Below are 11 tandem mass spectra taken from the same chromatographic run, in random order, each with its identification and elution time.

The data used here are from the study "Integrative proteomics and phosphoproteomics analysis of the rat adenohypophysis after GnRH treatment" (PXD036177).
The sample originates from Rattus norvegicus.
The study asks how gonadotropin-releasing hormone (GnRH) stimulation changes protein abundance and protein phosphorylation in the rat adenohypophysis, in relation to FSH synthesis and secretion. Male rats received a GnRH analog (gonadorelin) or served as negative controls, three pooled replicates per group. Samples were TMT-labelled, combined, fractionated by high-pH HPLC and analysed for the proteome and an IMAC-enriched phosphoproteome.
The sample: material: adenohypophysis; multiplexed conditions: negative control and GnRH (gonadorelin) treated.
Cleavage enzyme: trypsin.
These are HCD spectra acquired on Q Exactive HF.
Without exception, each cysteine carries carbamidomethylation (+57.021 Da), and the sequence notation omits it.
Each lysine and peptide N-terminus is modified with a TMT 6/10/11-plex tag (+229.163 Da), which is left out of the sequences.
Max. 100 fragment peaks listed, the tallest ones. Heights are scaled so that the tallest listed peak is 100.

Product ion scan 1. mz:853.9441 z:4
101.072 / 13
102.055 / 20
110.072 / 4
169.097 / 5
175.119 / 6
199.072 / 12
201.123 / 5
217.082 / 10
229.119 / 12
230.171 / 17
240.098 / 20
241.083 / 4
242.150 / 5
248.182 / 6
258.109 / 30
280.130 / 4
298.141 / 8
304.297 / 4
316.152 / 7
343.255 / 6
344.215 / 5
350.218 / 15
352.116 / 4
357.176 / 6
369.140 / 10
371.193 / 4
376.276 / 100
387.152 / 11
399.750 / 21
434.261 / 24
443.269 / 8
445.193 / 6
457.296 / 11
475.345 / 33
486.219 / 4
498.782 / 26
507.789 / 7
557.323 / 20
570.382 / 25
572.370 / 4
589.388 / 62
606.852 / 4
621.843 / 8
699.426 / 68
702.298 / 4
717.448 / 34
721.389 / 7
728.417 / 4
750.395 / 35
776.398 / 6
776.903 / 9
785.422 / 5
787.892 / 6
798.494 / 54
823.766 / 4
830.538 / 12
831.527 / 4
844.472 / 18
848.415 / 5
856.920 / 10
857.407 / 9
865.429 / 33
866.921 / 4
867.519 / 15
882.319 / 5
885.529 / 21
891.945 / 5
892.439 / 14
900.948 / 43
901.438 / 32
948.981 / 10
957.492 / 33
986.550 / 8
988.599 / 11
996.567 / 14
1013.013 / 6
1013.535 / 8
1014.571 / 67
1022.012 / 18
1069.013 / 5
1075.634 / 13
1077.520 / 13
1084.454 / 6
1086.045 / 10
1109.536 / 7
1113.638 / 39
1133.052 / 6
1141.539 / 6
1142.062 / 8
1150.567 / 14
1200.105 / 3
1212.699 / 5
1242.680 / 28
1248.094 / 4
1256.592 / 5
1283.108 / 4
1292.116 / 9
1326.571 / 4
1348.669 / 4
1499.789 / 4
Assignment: NLLEVSEVEQELACQNDHSSALQNVK (confidence 0.99)
Ion assignments:
| m/z | ion |
|---|---|
| 376.276 | y1 |
| 699.426 | b4 |
| 1014.571 | b7 |
| 589.388 | y3 |
| 798.494 | b5 |
| 900.948 | y14 2+ |
| 1113.638 | b8 |
| 717.448 | y4 |
| 475.345 | y2 |
| 957.492 | y15 2+ |
| 865.429 | y13 2+ |
| 258.109 | internal EQ |
| 1242.680 | b9 |
| 570.382 | b3 |
| 885.529 | b6 |
| 240.098 | internal EQ-H2O |
| 102.055 | immonium E |
| 1022.012 | y16 2+ |
| 230.171 | tag ion |
| 867.519 | b6-H2O |
| 892.439 | y14-NH3 2+ |
| 1150.567 | y18 2+ |
| 996.567 | b7-H2O |
| 1077.520 | y17-NH3 2+ |
| 1075.634 | y8 |
| 101.072 | immonium Q |
| 830.538 | y5 |
| 229.119 | internal EV |
| 199.072 | internal SE-H2O |
| 387.152 | internal EQE |
| 988.599 | y7 |
| 457.296 | b2 |
| 856.920 | y13-NH3 2+ |
| 948.981 | y15-NH3 2+ |
| 1086.045 | y17 2+ |
| 217.082 | internal SE |
| 369.140 | internal EQE-H2O |
| 1292.116 | b21 2+ |
| 776.903 | y12-NH3 2+ |
| 298.141 | internal EVS-H2O |
| 1142.062 | y18-NH3 2+ |
| 721.389 | y11 2+ |
| 316.152 | internal EVS |
| 1013.013 | y16-H2O 2+ |
| 357.176 | internal VEQ |
| 445.193 | internal EVSE |
| 776.398 | y12-H2O 2+ |
| 201.123 | internal EV-CO |
| 1212.699 | y9 |
| 1256.592 | b20 2+ |
| 891.945 | y14-H2O 2+ |
| 344.215 | b1 |
| 242.150 | internal LQ |
| 785.422 | y12 2+ |
| 486.219 | internal EVEQ |
| 1348.669 | b22 2+ |
| 1248.094 | b20-NH3 2+ |
| 1499.789 | b11 |
| 110.072 | immonium H |
| 1283.108 | b21-H2O 2+ |
| 572.370 | y3-NH3 |
| 606.852 | y9 2+ |
| 371.193 | internal QEL |
| 1200.105 | y19 2+ |
Recorded at 47.8 min

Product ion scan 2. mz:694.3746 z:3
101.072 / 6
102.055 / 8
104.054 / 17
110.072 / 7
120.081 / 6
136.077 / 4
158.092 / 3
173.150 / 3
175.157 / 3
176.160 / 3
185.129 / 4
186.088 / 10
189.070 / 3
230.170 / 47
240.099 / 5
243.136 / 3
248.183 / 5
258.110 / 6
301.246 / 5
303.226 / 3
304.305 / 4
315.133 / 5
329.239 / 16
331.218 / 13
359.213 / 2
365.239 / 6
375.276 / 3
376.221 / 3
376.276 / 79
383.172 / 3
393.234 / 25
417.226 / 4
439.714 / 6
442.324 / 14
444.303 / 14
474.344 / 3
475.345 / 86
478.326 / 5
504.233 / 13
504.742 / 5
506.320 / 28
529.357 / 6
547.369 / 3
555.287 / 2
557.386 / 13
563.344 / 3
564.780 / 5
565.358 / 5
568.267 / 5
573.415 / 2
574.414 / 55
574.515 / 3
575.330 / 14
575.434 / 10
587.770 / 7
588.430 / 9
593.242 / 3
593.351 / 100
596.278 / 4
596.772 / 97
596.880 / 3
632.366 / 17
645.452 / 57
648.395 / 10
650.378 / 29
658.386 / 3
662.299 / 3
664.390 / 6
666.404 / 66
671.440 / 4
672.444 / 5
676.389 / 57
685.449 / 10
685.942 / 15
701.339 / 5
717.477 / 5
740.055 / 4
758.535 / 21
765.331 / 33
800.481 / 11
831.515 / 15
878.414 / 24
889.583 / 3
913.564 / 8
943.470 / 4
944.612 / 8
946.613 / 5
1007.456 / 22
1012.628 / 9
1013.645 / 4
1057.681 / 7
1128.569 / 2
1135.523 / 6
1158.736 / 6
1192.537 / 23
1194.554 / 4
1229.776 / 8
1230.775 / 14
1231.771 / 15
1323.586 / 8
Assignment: EM[+15.9949]SGDLEQGMLAVVK (confidence 0.99)
Ion assignments:
| m/z | ion |
|---|---|
| 593.351 | y9-H2O 2+ |
| 475.345 | y2 |
| 376.276 | y1 |
| 645.452 | y4 |
| 574.414 | y3 |
| 230.170 | tag ion |
| 765.331 | b5 |
| 650.378 | y10-NH3 2+ |
| 878.414 | b6 |
| 1192.537 | b9 |
| 1007.456 | b7 |
| 758.535 | y5 |
| 104.054 | immonium M |
| 331.218 | a1 |
| 557.386 | y3-NH3 |
| 186.088 | internal QG |
| 1323.586 | b10 |
| 102.055 | immonium E |
| 101.072 | immonium Q |
| 1135.523 | b8 |
| 258.110 | internal EQ |
| 240.099 | internal EQ-H2O |
| 315.133 | internal EQG |
| 185.129 | internal LA |
| 889.583 | y6 |
| 158.092 | internal QG-CO |
| 243.136 | internal LE |
| 189.070 | internal GM |
| 359.213 | b1 |
Recorded at 46.8 min

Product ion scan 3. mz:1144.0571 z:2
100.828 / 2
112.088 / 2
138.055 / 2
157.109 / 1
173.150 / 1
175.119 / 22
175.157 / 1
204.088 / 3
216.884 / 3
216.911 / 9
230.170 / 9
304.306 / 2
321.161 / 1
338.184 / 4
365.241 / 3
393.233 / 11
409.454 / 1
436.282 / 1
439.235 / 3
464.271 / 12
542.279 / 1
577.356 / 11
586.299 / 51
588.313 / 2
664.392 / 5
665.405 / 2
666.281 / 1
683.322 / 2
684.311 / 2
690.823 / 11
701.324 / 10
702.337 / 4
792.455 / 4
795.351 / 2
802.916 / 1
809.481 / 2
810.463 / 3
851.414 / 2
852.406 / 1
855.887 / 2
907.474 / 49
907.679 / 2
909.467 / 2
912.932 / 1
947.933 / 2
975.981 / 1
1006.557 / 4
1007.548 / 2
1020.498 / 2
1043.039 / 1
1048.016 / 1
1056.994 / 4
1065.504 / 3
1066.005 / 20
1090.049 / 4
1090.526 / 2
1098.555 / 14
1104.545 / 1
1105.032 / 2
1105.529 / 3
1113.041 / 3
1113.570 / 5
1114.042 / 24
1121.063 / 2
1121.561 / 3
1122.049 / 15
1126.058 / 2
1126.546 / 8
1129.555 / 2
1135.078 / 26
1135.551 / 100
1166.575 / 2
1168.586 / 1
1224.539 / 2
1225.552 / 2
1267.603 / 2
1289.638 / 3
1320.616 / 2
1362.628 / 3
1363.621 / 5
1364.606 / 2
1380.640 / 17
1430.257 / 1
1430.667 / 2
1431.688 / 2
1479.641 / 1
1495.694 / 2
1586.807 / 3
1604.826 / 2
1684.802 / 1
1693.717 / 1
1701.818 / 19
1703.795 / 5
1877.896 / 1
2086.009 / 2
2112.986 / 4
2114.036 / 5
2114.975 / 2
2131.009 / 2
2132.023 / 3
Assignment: YALSQDVCTYRDFTYR (confidence 0.99)
Ion assignments:
| m/z | ion |
|---|---|
| 1135.551 | p-NH3 2+ |
| 586.299 | y4 |
| 907.474 | b6 |
| 175.119 | y1 |
| 1701.818 | b12 |
| 1380.640 | y10 |
| 464.271 | b2 |
| 577.356 | b3 |
| 393.233 | b1 |
| 690.823 | y10 2+ |
| 701.324 | y5 |
| 230.170 | tag ion |
| 664.392 | b4 |
| 1363.621 | y10-NH3 |
| 338.184 | y2 |
| 2112.986 | b15 |
| 1006.557 | b7 |
| 1056.994 | b15 2+ |
| 792.455 | b5 |
| 365.241 | a1 |
| 439.235 | y3 |
| 1586.807 | b11 |
| 1362.628 | y10-H2O |
| 851.414 | b12 2+ |
| 112.088 | immonium R-NH3 |
| 683.322 | y5-H2O |
| 684.311 | y5-NH3 |
| 1166.575 | b8 |
| 855.887 | y13 2+ |
| 1267.603 | b9 |
| 1020.498 | y7 |
| 947.933 | y15 2+ |
| 1430.667 | b10 |
| 1693.717 | y13-NH3 |
| 157.109 | y1-H2O |
| 1684.802 | b12-NH3 |
| 321.161 | y2-NH3 |
| 436.282 | a2 |
Recorded at 40.1 min

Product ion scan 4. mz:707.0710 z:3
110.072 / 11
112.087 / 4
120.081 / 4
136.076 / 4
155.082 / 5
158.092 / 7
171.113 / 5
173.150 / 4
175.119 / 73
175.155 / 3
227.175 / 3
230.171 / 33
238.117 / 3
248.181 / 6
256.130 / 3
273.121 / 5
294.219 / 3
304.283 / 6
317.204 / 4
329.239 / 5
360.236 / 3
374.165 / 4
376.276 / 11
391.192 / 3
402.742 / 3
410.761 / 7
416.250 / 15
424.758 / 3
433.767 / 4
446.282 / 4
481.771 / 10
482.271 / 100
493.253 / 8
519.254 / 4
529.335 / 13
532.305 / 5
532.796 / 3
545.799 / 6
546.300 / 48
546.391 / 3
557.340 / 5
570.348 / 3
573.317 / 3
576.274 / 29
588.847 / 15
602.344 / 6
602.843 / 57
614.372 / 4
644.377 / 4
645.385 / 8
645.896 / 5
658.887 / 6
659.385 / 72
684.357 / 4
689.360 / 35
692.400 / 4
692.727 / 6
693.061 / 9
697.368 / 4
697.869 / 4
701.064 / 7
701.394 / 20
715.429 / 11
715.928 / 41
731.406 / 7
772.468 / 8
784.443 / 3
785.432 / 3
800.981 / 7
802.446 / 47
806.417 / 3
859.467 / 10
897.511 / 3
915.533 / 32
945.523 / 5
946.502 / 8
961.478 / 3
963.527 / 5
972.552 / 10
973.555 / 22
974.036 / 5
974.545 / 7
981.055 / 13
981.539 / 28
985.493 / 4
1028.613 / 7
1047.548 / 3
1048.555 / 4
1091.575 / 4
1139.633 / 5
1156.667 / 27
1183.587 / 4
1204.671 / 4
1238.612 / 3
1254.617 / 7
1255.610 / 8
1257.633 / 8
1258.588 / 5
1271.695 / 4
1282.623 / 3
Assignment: KCTDQLLLLGQTDR (confidence 0.99)
Ion assignments:
| m/z | ion |
|---|---|
| 482.271 | b4 2+ |
| 175.119 | y1 |
| 659.385 | b7 2+ |
| 602.843 | b6 2+ |
| 546.300 | b5 2+ |
| 802.446 | y7 |
| 715.928 | b8 2+ |
| 689.360 | y6 |
| 230.171 | tag ion |
| 915.533 | y8 |
| 576.274 | y5 |
| 1156.667 | y10 |
| 701.394 | p-NH3 3+ |
| 416.250 | b3-NH3 2+ |
| 772.468 | b9 2+ |
| 946.502 | b4-NH3 |
| 701.064 | p-H2O 3+ |
| 800.981 | b10 2+ |
| 158.092 | y1-NH3 |
| 1028.613 | y9 |
| 171.113 | internal LG |
| 963.527 | b4 |
| 273.121 | y2-NH3 |
| 1139.633 | y10-NH3 |
| 945.523 | b4-H2O |
| 112.087 | immonium R-NH3 |
| 374.165 | y3-NH3 |
| 1204.671 | b6 |
| 519.254 | y4 |
| 1271.695 | y11 |
| 424.758 | b3 2+ |
| 227.175 | internal LL |
| 391.192 | y3 |
| 897.511 | y8-H2O |
| 294.219 | b1 2+ |
Recorded at 39.7 min

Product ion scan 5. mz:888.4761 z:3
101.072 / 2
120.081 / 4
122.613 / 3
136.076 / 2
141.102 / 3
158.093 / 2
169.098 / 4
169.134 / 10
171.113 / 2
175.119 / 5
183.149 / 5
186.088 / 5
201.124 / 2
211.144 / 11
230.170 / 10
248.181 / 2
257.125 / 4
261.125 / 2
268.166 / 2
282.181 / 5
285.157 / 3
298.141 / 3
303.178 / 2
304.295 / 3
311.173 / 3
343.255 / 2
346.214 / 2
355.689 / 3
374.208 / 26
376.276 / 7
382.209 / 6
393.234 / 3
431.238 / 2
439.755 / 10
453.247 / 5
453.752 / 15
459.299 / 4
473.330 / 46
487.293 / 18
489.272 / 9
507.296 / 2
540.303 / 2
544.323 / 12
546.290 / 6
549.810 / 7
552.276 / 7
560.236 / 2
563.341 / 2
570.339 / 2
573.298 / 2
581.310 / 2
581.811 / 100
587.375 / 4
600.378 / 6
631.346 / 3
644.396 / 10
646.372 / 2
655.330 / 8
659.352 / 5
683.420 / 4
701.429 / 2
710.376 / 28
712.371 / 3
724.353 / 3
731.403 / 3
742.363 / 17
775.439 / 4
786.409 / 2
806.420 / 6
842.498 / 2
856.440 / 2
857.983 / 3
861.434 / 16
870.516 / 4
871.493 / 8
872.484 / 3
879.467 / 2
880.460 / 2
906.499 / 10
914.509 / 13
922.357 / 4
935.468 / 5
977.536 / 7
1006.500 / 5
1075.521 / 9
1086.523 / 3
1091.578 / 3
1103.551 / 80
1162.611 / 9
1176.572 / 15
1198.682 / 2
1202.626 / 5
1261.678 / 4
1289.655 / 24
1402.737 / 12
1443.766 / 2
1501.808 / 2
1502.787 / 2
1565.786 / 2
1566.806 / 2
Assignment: YLGM[+15.9949]PVANAVISVPAEFDLQQR (confidence 0.99)
Ion assignments:
| m/z | ion |
|---|---|
| 1103.551 | y9 |
| 710.376 | b4 |
| 1289.655 | y11 |
| 544.323 | y4 |
| 1402.737 | y12 |
| 230.170 | tag ion |
| 906.499 | b6 |
| 1162.611 | b9 |
| 977.536 | b7 |
| 552.276 | y9 2+ |
| 806.420 | y6 |
| 382.209 | internal PVAN |
| 175.119 | y1 |
| 935.468 | y7 |
| 1202.626 | y10 |
| 1006.500 | y8 |
| 659.352 | y5 |
| 453.247 | internal PVANA |
| 1261.678 | b10 |
| 120.081 | immonium F |
| 257.125 | internal ANA |
| 393.234 | b1 |
| 285.157 | internal VAN |
| 1091.578 | b8 |
| 298.141 | internal PAE |
| 1086.523 | y9-NH3 |
| 158.093 | y1-NH3 |
| 879.467 | y16 2+ |
| 563.341 | b3 |
| 842.498 | b6-CH4SO |
| 136.076 | immonium Y |
| 431.238 | y3 |
| 1501.808 | y13 |
| 268.166 | internal PVA |
| 560.236 | internal PAEFD |
| 101.072 | immonium Q |
| 303.178 | y2 |
Recorded at 50.3 min

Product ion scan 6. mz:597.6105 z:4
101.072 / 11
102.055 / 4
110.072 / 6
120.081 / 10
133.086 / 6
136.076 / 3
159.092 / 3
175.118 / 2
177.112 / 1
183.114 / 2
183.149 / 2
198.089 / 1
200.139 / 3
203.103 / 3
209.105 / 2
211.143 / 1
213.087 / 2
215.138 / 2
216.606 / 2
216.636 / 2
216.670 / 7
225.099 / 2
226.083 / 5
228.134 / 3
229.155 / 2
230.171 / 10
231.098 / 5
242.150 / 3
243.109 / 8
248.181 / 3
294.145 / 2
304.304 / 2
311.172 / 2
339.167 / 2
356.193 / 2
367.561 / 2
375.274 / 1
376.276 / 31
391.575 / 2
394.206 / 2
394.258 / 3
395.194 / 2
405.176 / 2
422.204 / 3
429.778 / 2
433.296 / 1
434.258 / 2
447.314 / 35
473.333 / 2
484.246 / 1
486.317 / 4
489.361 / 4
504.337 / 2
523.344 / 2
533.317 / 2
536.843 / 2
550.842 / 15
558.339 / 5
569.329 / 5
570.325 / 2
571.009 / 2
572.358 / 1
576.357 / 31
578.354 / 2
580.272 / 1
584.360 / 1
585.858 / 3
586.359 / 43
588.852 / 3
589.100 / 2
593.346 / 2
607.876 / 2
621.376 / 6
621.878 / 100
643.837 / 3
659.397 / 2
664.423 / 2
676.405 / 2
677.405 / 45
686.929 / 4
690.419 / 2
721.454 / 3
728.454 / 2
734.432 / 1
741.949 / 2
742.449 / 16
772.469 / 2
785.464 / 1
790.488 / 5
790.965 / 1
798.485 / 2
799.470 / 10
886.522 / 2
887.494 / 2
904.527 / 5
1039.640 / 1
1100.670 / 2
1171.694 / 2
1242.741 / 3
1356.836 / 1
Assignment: KAEALEAAIQNLTEAK (confidence 0.99)
Ion assignments:
| m/z | ion |
|---|---|
| 621.878 | b8 2+ |
| 677.405 | y4 |
| 586.359 | b7 2+ |
| 447.314 | y2 |
| 376.276 | y1 |
| 576.357 | y3 |
| 742.449 | b10 2+ |
| 550.842 | b6 2+ |
| 101.072 | immonium Q |
| 799.470 | b11 2+ |
| 230.171 | tag ion |
| 243.109 | internal QN |
| 904.527 | y6 |
| 790.488 | y5 |
| 231.098 | internal TE |
| 486.317 | b5 2+ |
| 102.055 | immonium E |
| 203.103 | internal TE-CO |
| 242.150 | internal IQ |
| 1242.741 | b8 |
| 394.258 | b3 2+ |
| 200.139 | internal NL-CO |
| 228.134 | internal NL |
| 429.778 | b4 2+ |
| 215.138 | internal LT |
| 356.193 | internal IQN |
| 886.522 | y6-H2O |
| 213.087 | internal TE-H2O |
| 593.346 | p-NH3 4+ |
| 659.397 | y4-H2O |
| 1100.670 | b6 |
| 790.965 | b11-NH3 2+ |
Recorded at 49.2 min

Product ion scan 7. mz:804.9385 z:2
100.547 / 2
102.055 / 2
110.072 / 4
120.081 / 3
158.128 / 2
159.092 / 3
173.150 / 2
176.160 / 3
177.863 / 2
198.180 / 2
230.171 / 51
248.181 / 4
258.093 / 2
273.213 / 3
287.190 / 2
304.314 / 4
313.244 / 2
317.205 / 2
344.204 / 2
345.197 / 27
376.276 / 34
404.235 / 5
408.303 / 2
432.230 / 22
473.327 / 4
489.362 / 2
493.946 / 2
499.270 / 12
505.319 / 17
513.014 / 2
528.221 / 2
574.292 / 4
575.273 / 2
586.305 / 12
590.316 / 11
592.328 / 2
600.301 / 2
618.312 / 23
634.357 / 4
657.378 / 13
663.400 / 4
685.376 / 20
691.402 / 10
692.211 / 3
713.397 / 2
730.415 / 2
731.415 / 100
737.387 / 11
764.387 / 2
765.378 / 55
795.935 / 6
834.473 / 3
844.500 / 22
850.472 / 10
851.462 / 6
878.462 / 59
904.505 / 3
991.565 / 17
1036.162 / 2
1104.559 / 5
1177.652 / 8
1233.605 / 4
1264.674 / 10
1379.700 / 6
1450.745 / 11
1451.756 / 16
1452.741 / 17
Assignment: DSWFLPEEK (confidence 0.99)
Ion assignments:
| m/z | ion |
|---|---|
| 731.415 | y4 |
| 878.462 | b5 |
| 765.378 | b4 |
| 230.171 | tag ion |
| 376.276 | y1 |
| 345.197 | b1 |
| 618.312 | b3 |
| 844.500 | y5 |
| 432.230 | b2 |
| 991.565 | y6 |
| 505.319 | y2 |
| 590.316 | a3 |
| 737.387 | a4 |
| 850.472 | a5 |
| 1264.674 | y8 |
| 1177.652 | y7 |
| 795.935 | p-H2O 2+ |
| 1104.559 | b7 |
| 404.235 | a2 |
| 634.357 | y3 |
| 1233.605 | b8 |
| 159.092 | immonium W |
| 120.081 | immonium F |
| 600.301 | b3-H2O |
| 102.055 | immonium E |
| 317.205 | a1 |
Recorded at 46.9 min

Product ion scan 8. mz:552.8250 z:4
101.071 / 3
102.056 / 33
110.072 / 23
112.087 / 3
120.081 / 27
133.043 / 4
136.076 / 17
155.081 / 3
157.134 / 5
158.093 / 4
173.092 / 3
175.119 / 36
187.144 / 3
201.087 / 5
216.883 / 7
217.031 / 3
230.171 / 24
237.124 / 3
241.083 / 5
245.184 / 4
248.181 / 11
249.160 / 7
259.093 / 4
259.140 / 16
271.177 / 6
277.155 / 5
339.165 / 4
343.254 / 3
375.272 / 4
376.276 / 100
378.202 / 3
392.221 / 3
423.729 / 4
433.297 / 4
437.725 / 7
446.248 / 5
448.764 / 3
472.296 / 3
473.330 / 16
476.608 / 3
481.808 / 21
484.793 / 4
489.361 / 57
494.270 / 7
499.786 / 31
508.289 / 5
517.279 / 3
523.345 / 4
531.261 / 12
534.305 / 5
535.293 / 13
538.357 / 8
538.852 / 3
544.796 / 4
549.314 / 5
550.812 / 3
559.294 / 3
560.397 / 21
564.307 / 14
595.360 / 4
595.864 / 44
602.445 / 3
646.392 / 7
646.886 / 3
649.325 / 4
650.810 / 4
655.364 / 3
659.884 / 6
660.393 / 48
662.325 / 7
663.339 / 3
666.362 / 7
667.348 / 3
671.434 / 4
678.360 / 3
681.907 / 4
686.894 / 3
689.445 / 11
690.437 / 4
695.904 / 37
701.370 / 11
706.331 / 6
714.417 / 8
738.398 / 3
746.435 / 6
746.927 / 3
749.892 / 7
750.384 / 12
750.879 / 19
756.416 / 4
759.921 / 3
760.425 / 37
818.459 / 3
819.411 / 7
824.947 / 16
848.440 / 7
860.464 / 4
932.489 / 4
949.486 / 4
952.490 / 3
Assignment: KIFDIDEAEEAIK (confidence 0.99)
Ion assignments:
| m/z | ion |
|---|---|
| 376.276 | y1 |
| 489.361 | y2 |
| 595.864 | b6 2+ |
| 695.904 | b8 2+ |
| 760.425 | b9 2+ |
| 102.056 | immonium E |
| 120.081 | immonium F |
| 230.171 | tag ion |
| 560.397 | y3 |
| 481.808 | b4 2+ |
| 824.947 | b10 2+ |
| 689.445 | y4 |
| 201.087 | internal EA |
| 241.083 | internal EE-H2O |
| 259.093 | internal EE |
| 671.434 | y4-H2O |
| 860.464 | b11 2+ |
| 245.184 | y2 2+ |
| 173.092 | internal EA-CO |
| 686.894 | b8-H2O 2+ |
Recorded at 46.9 min

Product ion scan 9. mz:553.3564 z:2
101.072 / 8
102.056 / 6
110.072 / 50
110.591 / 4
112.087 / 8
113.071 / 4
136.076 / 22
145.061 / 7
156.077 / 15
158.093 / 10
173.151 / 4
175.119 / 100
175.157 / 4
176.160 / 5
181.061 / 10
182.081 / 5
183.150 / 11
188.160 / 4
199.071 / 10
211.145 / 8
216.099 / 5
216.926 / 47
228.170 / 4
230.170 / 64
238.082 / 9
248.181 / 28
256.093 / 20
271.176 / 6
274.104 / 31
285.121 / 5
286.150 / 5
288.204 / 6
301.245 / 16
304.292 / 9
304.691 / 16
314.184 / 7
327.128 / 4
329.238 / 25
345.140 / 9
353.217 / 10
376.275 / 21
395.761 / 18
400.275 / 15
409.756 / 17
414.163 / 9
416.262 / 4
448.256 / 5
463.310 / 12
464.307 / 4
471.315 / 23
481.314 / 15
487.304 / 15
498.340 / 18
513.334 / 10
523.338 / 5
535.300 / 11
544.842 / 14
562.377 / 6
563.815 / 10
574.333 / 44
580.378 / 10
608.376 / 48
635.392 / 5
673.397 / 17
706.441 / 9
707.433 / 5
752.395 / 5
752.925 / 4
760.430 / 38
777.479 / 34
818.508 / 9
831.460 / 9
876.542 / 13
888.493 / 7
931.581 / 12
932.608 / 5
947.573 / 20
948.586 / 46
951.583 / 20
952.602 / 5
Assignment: VAAHPILR (confidence 0.99)
Ion assignments:
| m/z | ion |
|---|---|
| 175.119 | y1 |
| 230.170 | tag ion |
| 110.072 | immonium H |
| 608.376 | b4 |
| 777.479 | y7 |
| 329.238 | b1 |
| 471.315 | b3 |
| 498.340 | y4 |
| 409.756 | b6 2+ |
| 304.691 | b4 2+ |
| 301.245 | a1 |
| 400.275 | b2 |
| 481.314 | y4-NH3 |
| 544.842 | p-NH3 2+ |
| 931.581 | b7 |
| 158.093 | y1-NH3 |
| 580.378 | a4 |
| 353.217 | b5 2+ |
| 706.441 | y6 |
| 818.508 | b6 |
| 112.087 | immonium R-NH3 |
| 288.204 | y2 |
| 271.176 | y2-NH3 |
| 635.392 | y5 |
Recorded at 20.8 min

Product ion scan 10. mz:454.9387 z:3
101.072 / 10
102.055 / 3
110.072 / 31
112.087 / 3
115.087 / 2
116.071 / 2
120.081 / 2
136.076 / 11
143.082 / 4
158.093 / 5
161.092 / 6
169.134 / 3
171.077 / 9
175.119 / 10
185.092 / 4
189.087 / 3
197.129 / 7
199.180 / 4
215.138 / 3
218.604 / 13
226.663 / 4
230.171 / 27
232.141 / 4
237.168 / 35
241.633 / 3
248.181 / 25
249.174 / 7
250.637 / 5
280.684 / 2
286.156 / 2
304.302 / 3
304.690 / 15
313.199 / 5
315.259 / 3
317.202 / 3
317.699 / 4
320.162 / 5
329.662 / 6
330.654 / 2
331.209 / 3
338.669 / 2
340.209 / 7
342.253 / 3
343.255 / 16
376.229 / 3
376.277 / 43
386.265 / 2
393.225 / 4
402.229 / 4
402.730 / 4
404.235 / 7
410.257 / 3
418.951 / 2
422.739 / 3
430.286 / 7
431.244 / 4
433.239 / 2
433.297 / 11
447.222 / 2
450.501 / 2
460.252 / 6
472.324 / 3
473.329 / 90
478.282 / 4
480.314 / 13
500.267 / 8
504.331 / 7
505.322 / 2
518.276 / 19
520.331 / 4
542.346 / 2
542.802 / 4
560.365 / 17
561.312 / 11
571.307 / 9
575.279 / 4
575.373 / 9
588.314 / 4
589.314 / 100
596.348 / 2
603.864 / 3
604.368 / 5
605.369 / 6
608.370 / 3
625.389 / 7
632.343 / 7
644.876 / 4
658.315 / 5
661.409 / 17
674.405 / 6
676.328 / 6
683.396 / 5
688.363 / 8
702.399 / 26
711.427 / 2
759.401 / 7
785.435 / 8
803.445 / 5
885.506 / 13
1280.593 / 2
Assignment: NSSAITSPK (confidence 0.98)
Ion assignments:
| m/z | ion |
|---|---|
| 589.314 | b4 |
| 473.329 | y2 |
| 376.277 | y1 |
| 237.168 | y2 2+ |
| 230.171 | tag ion |
| 702.399 | b5 |
| 518.276 | b3 |
| 661.409 | y4 |
| 560.365 | y3 |
| 171.077 | internal TS-H2O |
| 571.307 | b4-H2O |
| 785.435 | b6-H2O |
| 500.267 | b3-H2O |
| 197.129 | internal IT-H2O |
| 674.405 | a5 |
| 161.092 | internal TS-CO |
| 803.445 | b6 |
| 185.092 | internal SP |
| 431.244 | b2 |
| 189.087 | internal TS |
| 215.138 | internal IT |
| 331.209 | y4 2+ |
| 280.684 | y3 2+ |
| 542.346 | y3-H2O |
Recorded at 20.5 min

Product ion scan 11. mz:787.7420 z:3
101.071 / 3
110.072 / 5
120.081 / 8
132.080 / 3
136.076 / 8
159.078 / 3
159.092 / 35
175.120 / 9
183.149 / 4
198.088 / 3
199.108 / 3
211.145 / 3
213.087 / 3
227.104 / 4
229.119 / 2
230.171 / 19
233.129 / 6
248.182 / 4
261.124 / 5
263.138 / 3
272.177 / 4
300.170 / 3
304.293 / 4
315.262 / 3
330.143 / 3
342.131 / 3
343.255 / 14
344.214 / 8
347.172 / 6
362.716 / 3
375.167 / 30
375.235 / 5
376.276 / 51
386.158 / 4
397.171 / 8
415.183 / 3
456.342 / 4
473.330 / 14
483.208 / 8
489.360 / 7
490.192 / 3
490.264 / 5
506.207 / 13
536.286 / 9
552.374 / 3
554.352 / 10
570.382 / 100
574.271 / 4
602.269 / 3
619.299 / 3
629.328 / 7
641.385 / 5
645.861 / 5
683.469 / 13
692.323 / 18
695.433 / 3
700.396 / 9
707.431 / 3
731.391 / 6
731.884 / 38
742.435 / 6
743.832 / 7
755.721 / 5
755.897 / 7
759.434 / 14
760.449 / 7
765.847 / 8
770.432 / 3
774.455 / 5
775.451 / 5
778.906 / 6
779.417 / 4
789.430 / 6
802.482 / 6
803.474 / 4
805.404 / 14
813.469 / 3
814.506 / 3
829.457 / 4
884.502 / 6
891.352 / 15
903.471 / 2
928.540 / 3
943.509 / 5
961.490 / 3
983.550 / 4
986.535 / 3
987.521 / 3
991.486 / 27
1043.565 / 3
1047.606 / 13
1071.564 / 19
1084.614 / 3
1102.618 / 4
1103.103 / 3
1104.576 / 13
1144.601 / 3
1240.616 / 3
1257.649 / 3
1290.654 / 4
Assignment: NPLSTSNQWLWISDDTVR (confidence 0.99)
Ion assignments:
| m/z | ion |
|---|---|
| 159.092 | immonium W |
| 991.486 | y8 |
| 1071.564 | b8 |
| 230.171 | tag ion |
| 692.323 | y6 |
| 805.404 | y7 |
| 1104.576 | y9 |
| 554.352 | b3 |
| 175.120 | y1 |
| 344.214 | b1 |
| 742.435 | b5 |
| 641.385 | b4 |
| 375.235 | y3 |
| 943.509 | b7 |
| 490.264 | y4 |
| 1290.654 | y10 |
| 829.457 | b6 |
| 101.071 | immonium Q |
| 1043.565 | a8 |
| 330.143 | internal SNQ |
| 1240.616 | b9-NH3 |
| 1257.649 | b9 |
Recorded at 49.7 min